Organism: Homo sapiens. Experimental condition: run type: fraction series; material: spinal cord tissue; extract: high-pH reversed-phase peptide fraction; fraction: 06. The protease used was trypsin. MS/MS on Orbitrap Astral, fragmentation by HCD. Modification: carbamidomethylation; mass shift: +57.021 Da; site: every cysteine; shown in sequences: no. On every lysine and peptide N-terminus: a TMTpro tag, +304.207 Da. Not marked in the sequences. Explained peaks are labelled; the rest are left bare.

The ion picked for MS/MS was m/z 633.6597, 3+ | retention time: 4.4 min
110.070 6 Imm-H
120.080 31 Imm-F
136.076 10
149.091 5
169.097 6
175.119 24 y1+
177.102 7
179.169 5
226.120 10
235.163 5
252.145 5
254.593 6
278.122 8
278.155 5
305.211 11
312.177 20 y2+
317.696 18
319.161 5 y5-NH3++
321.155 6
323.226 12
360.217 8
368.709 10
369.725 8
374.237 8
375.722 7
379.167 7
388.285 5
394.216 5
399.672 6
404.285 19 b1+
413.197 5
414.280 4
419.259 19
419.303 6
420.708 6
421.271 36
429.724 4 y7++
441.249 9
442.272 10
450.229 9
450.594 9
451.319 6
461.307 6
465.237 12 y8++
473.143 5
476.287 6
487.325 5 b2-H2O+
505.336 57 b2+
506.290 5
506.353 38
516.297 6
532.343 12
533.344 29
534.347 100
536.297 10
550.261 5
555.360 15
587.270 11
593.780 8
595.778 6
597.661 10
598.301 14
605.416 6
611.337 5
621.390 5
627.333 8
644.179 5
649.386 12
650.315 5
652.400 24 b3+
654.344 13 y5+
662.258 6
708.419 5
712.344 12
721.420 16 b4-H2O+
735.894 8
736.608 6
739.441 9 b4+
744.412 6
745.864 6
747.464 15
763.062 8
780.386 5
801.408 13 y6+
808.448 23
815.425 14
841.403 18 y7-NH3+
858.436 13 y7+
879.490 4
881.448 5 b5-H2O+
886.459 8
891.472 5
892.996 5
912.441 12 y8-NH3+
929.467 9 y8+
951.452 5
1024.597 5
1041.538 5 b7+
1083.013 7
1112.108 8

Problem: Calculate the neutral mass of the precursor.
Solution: Evaluating 3 × (m/z − 1.00728) gives 1897.957 Da.

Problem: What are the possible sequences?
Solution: VTFSCAAGFGQR[Deamidated]HR - confident, 98%

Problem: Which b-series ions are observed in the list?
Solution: b1, b2, b3, b4 and b7.